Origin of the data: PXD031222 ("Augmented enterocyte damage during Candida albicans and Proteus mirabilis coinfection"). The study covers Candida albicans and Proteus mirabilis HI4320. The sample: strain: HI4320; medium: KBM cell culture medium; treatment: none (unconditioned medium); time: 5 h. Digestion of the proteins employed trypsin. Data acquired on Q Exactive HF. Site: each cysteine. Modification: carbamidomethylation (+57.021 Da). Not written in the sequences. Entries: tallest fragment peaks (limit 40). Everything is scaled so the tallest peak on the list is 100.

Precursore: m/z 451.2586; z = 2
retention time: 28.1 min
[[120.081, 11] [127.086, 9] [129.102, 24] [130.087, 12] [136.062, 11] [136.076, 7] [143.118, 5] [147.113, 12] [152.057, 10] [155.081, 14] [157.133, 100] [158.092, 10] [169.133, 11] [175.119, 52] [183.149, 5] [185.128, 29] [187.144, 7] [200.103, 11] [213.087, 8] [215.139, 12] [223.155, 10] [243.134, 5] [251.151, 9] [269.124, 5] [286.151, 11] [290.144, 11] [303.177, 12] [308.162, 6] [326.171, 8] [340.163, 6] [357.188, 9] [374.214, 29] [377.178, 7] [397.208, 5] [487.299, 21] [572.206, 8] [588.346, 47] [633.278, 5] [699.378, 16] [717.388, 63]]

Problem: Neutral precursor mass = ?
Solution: 900.503 Da, i.e. (m/z − 1.00728) × 2.

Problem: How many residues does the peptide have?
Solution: Residue count: 8.

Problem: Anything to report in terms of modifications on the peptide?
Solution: No, there is none to report.

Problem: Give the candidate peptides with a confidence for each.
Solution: ALETLAQR (99%)

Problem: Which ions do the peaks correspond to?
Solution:
ion	m/z
y1	175.119
y2	303.177
y3	374.214
y4	487.299
y5	588.346
y6	717.388
b2	185.128
y1-17	158.092
y2-17	286.151
y3-17	357.188
y6-18	699.378
b4-18	397.208
a2	157.133
TL-28 internal	187.144
AQ internal	200.103
TL internal	215.139
LE internal	243.134

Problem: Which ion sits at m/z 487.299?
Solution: Ion: y4. m/z: 487.299. Corresponds to the last 4 residues (LAQR), charge 1+.

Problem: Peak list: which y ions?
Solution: y1, y2, y3, y4, y5 and y6.

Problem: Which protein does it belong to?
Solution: Small ribosomal subunit protein uS7 (rpsG, B4EYV8, Proteus mirabilis), residues 46 to 53.